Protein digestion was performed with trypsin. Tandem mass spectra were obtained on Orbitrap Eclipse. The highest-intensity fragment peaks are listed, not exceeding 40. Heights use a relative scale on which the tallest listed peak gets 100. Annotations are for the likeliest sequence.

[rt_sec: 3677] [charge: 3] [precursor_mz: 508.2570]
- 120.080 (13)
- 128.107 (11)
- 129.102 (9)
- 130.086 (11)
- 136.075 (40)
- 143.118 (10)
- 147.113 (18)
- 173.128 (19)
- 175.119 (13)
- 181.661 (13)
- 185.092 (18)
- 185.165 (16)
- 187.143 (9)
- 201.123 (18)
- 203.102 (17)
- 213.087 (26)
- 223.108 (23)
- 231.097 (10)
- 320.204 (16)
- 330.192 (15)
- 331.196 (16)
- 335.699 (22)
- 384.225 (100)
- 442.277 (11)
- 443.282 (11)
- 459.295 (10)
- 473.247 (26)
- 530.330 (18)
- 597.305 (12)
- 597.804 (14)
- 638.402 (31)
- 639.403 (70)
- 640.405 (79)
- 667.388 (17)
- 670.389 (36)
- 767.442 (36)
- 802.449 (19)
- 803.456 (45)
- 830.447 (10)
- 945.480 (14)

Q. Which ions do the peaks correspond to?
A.
| m/z | ion |
|---|---|
| 147.11 | y1 +K |
| 459.30 | y5 |
| 530.33 | y6 +A |
| 667.39 | y7 +H |
| 830.45 | y8 +Y |
| 945.48 | y9 +D |
| 473.25 | y9²⁺ |
| 597.31 | y11²⁺ +TF |
| 201.12 | b2 +VT |
| 129.10 | y1-H2O |
| 130.09 | y1-NH3 |
| 173.13 | a2 |
| 120.08 | F immonium |
| 136.08 | Y immonium |
| 597.80 | y11²⁺ isotope |

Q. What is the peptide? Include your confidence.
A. VTETFDYHAAGAIK 99%